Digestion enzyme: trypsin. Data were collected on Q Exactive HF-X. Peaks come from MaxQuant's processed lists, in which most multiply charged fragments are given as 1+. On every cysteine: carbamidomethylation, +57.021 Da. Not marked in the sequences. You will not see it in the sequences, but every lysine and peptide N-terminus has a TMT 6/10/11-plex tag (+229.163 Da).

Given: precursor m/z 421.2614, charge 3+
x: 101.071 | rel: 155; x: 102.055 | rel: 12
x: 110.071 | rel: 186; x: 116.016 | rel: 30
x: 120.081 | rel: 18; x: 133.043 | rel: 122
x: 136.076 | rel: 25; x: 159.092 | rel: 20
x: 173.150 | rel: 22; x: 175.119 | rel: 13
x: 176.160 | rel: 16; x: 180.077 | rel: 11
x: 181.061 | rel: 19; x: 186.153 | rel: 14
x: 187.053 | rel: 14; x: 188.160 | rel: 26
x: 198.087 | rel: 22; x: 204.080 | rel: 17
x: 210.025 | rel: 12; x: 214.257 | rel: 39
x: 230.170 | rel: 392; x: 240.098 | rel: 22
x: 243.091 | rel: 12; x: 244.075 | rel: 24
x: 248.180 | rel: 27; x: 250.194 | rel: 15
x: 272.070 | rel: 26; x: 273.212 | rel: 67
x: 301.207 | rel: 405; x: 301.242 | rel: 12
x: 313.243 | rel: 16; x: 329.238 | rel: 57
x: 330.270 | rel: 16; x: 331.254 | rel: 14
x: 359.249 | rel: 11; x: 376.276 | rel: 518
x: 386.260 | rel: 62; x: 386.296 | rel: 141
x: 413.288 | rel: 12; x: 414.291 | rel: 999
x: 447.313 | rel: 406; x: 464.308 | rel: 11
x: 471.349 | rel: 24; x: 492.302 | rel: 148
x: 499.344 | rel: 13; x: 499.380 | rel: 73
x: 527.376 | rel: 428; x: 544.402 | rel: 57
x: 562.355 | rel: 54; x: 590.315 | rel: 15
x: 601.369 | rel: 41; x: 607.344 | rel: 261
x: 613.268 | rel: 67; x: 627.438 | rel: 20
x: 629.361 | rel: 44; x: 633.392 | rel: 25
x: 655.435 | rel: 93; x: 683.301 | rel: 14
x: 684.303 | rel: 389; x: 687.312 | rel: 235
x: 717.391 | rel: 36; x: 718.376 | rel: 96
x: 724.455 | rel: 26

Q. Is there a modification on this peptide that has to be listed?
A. None.

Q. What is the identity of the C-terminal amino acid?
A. Lysine, written K.

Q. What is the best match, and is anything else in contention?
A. ALIQCAK [99%]

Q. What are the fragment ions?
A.
mz,ion
414.291,b_2
376.276,y_1
527.376,b_3
447.313,y_2
301.207,b_1
230.170,whole tag
607.344,y_3
101.071,imm(Q)
386.296,a_2
133.043,imm(C(cam))
718.376,y_4-NH3
655.435,b_4
499.380,a_3
273.212,a_1
717.391,y_4-H2O
627.438,a_4
590.315,y_3-NH3
359.249,y_1-NH3